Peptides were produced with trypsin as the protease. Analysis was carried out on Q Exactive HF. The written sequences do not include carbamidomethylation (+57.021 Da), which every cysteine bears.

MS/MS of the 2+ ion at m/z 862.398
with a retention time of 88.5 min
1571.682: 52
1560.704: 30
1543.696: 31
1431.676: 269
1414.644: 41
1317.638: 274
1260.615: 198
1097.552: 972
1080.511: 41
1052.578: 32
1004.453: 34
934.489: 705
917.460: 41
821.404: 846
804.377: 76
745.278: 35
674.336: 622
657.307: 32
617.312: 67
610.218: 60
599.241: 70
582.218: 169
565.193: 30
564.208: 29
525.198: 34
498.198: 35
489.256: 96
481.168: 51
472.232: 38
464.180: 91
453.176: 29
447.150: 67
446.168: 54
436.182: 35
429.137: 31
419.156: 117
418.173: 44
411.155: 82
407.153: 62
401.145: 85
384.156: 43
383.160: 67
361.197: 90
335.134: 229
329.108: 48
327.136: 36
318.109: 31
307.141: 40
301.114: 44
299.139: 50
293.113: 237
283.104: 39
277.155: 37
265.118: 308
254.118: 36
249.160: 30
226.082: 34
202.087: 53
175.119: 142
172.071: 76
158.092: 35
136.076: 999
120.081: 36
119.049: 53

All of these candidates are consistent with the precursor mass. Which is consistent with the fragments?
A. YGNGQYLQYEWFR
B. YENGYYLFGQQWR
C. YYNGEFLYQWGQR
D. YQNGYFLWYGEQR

Option: B; peptide: YENGYYLFGQQWR.

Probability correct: 0.99
Peak annotations: imm. F = 120.08; imm. Y = 136.08; y1-NH3+ = 158.09; int NG = 172.07; y1+ = 175.12; int YL-CO = 249.16; a2+ = 265.12; int YL = 277.16; int ENG-H2O = 283.10; b2+ = 293.11; int YY-CO = 299.14; int ENG = 301.11; int YY = 327.14; int NGY = 335.13; y2+ = 361.20; int GYY = 384.16; b3+ = 407.15; a4+ = 436.18; b4-H2O+ = 446.17; b4-NH3+ = 447.15; b4+ = 464.18; y3-NH3+ = 472.23; y3+ = 489.26; int NGYY = 498.20; b5-NH3+ = 610.22; y4+ = 617.31; y5-NH3+ = 657.31; y5+ = 674.34; y6-NH3+ = 804.38; y6+ = 821.40; y7-NH3+ = 917.46; y7+ = 934.49; y8+ = 1097.55; y9+ = 1260.62; y10+ = 1317.64; y11-NH3+ = 1414.64; y11+ = 1431.68; y12-NH3+ = 1543.70